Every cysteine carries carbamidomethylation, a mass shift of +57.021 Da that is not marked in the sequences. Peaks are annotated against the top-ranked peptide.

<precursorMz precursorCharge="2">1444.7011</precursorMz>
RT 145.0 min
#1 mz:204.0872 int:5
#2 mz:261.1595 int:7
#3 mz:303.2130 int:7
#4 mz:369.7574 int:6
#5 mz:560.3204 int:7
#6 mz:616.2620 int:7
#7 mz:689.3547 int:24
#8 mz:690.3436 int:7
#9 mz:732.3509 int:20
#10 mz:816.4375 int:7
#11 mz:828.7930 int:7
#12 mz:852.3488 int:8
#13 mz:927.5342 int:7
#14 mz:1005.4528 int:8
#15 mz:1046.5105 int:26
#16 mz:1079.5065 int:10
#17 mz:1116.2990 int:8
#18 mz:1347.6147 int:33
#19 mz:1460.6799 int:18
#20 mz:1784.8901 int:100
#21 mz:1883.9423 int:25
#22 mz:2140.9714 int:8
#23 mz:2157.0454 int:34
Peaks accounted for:
303.2130 → y2 +KR
560.3204 → y4 +QE
689.3547 → y5 +E
1046.5105 → y8 +ELD
1347.6147 → y10 +WD
1460.6799 → y11 +I
1784.8901 → y14 +PQV
1883.9423 → y15 +V
2157.0454 → y18 +GTD
261.1595 → b2 +FL
732.3509 → b6
1005.4528 → b9 +GTD
616.2620 → b5-NH3
What it could be:
1) FLEDQVGTDVPQVIWDELDEQEKR [90%]
Calculated mass: 2887.3876 Da
Share of listed intensity explained: 81%
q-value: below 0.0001
Order taken from the database: F1-L2, E3-V6, G7-D9, P11-V13, W15-D16, E17-D19, Q21-E22, K23-R24

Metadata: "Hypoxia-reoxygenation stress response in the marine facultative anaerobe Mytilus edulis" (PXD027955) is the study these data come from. The sample analysed here came from Mytilus edulis. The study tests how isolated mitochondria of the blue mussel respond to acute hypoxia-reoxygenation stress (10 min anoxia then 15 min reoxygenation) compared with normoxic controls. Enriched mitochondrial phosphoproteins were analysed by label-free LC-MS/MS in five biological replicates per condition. Recorded for this sample: material: digestive gland mitochondria; extract: phosphoprotein enrichment; treatment: hypoxia-reoxygenation (10 min anoxia, 15 min reoxygenation). The proteins were cleaved with trypsin. Data were collected on Q Exactive.